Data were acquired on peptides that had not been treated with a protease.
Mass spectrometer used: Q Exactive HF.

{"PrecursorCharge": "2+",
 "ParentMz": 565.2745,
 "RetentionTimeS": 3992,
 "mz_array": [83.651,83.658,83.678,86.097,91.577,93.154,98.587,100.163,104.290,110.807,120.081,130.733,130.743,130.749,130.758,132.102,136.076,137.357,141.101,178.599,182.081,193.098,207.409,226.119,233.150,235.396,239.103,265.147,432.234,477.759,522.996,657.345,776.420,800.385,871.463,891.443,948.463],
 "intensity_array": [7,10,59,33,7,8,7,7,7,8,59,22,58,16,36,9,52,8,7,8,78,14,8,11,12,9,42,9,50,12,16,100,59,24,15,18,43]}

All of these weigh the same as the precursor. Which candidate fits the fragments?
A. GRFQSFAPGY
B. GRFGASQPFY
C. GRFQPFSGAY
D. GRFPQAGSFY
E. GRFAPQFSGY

E

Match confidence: 99%
Assigned peaks: 182.081 y1; 239.103 y2; 432.234 b4; 265.147 b5^2; 657.345 b6; 891.443 b8; 948.463 b9; 226.119 int PQ; 120.081 immonium F; 136.076 immonium Y